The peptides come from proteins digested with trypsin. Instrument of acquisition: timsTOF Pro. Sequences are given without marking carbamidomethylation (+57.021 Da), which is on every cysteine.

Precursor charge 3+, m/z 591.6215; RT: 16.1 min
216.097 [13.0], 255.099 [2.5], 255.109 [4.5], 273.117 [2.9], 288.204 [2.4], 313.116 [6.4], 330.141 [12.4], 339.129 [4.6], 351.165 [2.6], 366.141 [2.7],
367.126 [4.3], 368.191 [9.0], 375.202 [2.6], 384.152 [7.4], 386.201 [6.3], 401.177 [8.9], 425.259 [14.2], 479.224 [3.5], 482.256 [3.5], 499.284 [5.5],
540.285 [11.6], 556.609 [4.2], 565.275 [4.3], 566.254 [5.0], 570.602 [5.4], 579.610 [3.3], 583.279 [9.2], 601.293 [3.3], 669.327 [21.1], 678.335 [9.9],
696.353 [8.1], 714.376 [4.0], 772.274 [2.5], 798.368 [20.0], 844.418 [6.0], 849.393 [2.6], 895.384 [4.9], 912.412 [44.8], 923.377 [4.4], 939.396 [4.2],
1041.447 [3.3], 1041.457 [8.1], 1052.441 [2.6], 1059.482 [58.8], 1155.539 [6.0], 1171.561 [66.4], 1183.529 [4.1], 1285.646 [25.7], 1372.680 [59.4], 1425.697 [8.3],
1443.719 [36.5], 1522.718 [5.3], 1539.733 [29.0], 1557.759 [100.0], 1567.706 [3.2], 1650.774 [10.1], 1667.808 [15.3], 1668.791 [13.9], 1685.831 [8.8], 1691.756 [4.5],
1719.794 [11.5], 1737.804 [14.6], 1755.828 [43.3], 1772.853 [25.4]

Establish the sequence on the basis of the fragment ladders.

Precursor m/z 591.6215 at 3+ works out to 1771.843 Da neutral mass.

Reading from the C-terminal end, the y series starts at water plus a proton (19.018):
y2 288.204: +269.186 = a gap (could be L/I + R, in either order)
y3 425.259: +137.055 = H
y4 540.285: +115.026 = D
y5 669.327: +129.042 = E
y6 798.368: +129.041 = E
y7 912.412: +114.044 = N
y8 1059.482: +147.070 = F
y10 1285.646: +226.164 = tentatively L/I + L/I
y11 1372.680: +87.034 = S
y12 1443.719: +71.039 = A
y13 1557.759: +114.040 = N
y14 1685.831: +128.072 = Q
Spacing between the final y ion and MH+: 87.02 = S

b series, reading in from the N-terminus, initial value a proton (1.007):
b2 216.097: +215.090 = a gap (could be N + T, or Q + S, in either order)
b3 330.141: +114.044 = N
b4 401.177: +71.036 = A
b6 601.293: +200.116 = a gap (could be L/I + S, or T + V, in either order)
b7 714.376: +113.083 = L/I

b 601.293 plus y 1285.646 differs from the neutral mass plus two protons by 113.08 = L/I

Putting the steps together: SQNASLLFNEEDH[269.186]. This is not a full sequence. Any L could be I.

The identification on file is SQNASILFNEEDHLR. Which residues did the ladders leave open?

LR accounts for the 269.186 gap (calc. 269.185).
Peptide mass: 1771.849 Da (calculated).

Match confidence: firm, 99%
Marked peaks: y2+ 288.204, y3+ 425.259, y4+ 540.285, y5+ 669.327, y6+ 798.368, y7+ 912.412, y8+ 1059.482, y10+ 1285.646, y11+ 1372.680, y12+ 1443.719, y13+ 1557.759, y14+ 1685.831, b2+ 216.097, b3+ 330.141, b4+ 401.177, b6+ 601.293, b7+ 714.376, y7-NH3+ 895.384, y9-NH3+ 1155.539, y11-NH3++ 678.335, y12-H2O+ 1425.697, y13-H2O+ 1539.733, y14-H2O+ 1667.808, y14-NH3+ 1668.791, b3-NH3+ 313.116, b4-NH3+ 384.152, b6-H2O+ 583.279, b8-NH3+ 844.418, precursor+ 1772.853, int. NAS-H2O 255.109, int. NAS 273.117, int. LFN 375.202, int. NASI 386.201